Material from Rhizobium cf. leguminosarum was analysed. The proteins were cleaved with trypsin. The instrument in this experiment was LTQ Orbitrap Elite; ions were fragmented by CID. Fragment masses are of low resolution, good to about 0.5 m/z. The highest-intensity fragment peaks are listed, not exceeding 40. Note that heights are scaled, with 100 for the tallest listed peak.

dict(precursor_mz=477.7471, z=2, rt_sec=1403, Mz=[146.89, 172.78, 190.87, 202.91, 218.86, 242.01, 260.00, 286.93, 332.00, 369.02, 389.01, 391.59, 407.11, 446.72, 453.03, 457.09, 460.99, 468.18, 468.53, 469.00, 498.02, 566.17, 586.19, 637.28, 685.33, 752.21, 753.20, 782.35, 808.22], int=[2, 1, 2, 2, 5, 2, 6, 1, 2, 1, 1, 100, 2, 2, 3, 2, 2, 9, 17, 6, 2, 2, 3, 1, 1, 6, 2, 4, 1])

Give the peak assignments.
369.02 is b(4) | 391.59 is y(7)++ | 457.09 is y(4) | 468.53 is precursor-H2O++ | 498.02 is b(5) | 586.19 is y(5) | 782.35 is y(7) | 808.22 is b(8)

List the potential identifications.
GDPVENPVK
Confidence: 0.99